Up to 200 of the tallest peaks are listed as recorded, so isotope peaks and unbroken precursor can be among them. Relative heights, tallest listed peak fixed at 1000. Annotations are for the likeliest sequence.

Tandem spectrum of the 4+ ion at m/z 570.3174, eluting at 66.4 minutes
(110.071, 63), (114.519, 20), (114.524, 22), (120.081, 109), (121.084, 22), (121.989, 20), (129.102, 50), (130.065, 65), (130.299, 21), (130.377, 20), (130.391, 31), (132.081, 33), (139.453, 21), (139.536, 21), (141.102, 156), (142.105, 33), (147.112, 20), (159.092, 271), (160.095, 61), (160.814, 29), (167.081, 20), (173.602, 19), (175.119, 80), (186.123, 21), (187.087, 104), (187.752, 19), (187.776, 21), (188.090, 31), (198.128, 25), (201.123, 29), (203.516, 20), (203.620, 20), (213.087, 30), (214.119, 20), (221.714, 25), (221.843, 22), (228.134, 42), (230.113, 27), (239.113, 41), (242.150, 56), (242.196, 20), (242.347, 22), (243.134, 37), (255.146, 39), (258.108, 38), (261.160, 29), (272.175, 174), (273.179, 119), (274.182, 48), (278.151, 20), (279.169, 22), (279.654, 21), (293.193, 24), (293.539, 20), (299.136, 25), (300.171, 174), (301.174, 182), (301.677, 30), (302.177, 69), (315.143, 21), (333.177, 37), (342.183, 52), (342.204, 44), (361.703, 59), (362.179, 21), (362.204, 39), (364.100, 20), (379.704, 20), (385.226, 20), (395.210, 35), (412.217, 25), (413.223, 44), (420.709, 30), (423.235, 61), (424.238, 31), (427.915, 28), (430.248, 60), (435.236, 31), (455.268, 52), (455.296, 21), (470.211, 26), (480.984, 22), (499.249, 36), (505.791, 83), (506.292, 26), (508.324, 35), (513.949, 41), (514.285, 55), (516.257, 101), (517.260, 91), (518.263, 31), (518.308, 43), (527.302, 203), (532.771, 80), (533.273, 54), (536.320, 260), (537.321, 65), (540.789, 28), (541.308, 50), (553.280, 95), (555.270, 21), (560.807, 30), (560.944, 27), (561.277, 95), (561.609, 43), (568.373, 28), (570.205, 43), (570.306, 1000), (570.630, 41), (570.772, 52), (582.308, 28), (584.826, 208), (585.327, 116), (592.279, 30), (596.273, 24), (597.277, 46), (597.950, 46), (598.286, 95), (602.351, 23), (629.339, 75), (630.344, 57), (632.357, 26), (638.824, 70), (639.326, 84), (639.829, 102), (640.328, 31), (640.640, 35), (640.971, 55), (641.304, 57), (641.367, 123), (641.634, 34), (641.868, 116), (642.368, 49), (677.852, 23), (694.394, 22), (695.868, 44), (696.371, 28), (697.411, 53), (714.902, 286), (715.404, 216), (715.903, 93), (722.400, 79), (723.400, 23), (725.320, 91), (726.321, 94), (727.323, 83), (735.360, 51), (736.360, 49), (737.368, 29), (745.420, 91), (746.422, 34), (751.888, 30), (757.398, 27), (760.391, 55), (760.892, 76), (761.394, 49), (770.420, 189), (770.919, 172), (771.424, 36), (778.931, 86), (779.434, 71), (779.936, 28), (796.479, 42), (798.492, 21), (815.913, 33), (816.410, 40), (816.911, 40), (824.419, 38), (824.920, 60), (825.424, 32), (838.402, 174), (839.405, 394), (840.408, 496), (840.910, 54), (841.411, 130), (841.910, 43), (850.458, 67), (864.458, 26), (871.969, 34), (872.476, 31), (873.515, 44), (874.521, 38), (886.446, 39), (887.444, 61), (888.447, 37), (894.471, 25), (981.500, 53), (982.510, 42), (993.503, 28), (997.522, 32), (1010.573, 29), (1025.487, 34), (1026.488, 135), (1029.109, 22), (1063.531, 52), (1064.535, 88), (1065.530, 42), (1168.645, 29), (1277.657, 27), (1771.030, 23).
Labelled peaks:
ion	m/z
y1 +R	175.119
y6	745.420
y7 +K	873.515
y8 +H	1010.573
y8^2	505.791
y9^2 +A	541.308
y10 +S	1168.645
y10^2	584.826
y11^2 +L	641.367
y11^3	427.915
y12^2 +F	714.902
y13^2 +Q	778.931
y14^2 +W	871.969
b2 +HT	239.113
b4 +IA	423.235
b5 +L	536.320
b6 +W	722.400
b6^2	361.703
b7 +Q	850.458
b8 +F	997.522
y11-H2O^2	632.357
y13-NH3^2	770.420
b5-H2O	518.308
a5	508.324
imm. H	110.071
imm. F	120.081
imm. W	159.092
imm. F isotope	121.084
imm. W isotope	160.095
b6^2 isotope	362.204
b4 isotope	424.238
y8^2 isotope	506.292
b5 isotope	537.321
y10^2 isotope	585.327
y11^2 isotope	641.868
y11^2 2nd isotope	642.368
y12^2 isotope	715.404
y12^2 2nd isotope	715.903
b6 isotope	723.400
y6 isotope	746.422
y13-NH3^2 isotope	770.919
y13-NH3^2 2nd isotope	771.424
y13^2 isotope	779.434
y13^2 2nd isotope	779.936
y14^2 isotope	872.476
y7 isotope	874.521
Best hit: HTIALWQFLSAHKSEQLLR
Match confidence: 0.99
Modifications: none | Calculated mass: 2277.2382 Da | Matched intensity: 29% | Bond coverage: 12 of 18 | Source protein: E3 ubiquitin-protein ligase RNF213 (RNF213, Q63HN8) | Species: Homo sapiens

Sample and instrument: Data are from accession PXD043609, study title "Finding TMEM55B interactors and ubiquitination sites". Sample: Homo sapiens. Sample details: strain: U2OS; material: cells; genotype: overexpression of TMEM55B-GFP; extract: GFP immunoprecipitation, gel bands. The protease here was trypsin. Fragment spectra were generated by HCD and measured on Orbitrap Fusion Lumos.